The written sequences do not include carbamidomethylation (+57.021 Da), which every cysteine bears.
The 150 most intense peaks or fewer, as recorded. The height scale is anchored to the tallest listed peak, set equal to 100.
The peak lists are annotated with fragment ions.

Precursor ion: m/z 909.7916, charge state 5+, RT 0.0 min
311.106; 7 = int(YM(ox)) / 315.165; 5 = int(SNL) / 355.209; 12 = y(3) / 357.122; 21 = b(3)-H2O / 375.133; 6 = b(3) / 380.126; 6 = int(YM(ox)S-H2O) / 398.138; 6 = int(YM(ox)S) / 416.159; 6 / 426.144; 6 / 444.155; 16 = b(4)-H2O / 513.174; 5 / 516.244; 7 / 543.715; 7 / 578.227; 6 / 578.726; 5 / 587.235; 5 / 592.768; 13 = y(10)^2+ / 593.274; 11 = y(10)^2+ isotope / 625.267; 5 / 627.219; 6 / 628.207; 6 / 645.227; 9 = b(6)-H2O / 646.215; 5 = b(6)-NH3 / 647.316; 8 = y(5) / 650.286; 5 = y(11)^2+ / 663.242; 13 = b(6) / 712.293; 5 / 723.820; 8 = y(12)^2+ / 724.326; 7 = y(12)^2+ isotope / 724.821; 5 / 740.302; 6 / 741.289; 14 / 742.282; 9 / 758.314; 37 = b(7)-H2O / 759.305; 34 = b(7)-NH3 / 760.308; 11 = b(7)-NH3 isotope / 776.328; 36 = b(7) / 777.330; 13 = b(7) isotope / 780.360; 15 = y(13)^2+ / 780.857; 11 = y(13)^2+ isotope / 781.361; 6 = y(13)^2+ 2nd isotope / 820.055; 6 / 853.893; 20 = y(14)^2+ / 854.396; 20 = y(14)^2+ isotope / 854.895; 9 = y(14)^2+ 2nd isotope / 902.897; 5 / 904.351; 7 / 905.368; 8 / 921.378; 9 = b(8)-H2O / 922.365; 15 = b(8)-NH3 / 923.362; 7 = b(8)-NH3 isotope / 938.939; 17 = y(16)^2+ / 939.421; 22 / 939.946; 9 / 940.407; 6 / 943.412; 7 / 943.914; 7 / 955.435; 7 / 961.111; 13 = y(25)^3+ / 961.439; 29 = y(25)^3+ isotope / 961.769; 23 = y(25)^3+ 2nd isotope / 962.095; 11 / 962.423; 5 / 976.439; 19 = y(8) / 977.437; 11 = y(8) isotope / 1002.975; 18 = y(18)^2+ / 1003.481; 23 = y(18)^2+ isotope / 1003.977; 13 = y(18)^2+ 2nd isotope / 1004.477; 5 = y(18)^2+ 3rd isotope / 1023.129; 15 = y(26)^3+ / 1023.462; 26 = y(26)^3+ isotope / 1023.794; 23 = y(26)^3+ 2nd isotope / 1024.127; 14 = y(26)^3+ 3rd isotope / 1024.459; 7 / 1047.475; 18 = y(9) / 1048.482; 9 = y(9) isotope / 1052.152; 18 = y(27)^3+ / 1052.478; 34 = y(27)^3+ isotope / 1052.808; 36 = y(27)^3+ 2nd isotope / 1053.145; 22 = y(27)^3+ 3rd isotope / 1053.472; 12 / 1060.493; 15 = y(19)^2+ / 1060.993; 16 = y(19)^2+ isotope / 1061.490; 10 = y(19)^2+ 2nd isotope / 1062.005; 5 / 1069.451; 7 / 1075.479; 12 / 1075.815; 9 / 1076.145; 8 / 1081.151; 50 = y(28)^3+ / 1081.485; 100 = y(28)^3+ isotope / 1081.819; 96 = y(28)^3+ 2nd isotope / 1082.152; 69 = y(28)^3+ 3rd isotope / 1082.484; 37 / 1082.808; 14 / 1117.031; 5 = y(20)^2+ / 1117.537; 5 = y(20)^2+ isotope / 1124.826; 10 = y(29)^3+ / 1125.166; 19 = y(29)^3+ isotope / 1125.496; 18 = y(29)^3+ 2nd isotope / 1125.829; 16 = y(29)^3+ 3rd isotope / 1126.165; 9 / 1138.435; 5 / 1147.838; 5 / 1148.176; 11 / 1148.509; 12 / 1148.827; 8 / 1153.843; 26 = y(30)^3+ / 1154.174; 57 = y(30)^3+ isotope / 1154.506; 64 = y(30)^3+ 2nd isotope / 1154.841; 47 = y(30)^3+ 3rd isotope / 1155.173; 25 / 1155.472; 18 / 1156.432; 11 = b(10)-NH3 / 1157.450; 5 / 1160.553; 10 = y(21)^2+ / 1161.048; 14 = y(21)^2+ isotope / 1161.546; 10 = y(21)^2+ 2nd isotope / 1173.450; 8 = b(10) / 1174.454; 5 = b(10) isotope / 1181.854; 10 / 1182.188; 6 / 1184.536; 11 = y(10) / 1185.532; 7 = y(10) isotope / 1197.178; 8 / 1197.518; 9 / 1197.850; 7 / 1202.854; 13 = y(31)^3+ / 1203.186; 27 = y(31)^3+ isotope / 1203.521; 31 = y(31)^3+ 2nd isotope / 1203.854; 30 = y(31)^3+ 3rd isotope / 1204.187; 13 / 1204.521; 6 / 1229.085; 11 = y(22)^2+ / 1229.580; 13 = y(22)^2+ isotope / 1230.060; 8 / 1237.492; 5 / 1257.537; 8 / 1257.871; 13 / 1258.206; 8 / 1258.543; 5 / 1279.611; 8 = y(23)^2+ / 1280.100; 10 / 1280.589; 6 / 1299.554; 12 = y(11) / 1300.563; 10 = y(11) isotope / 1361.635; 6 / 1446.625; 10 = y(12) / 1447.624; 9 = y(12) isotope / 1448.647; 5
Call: EMNSSNLYM(ox)SMSSWCYTHSLDGAGLFLFDHAAEEYEHAK
P(correct): 95%
Modifications: oxidation on M9 | Calculated monoisotopic mass: 4543.9130 Da | Mass error: +1.9 ppm | Explained intensity: 75% | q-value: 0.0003 | Neutral mass: 4543.922 Da | Order not shown by the fragments: E1-N3, S4-N6, C15-Y16, G22-A23, G24-L25, A32-E34, Y35-E36, H37-K39

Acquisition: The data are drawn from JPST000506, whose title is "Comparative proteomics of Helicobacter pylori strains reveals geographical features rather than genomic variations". Recorded for this sample: organism: Helicobacter pylori. The protein sample was treated with trypsin for digestion.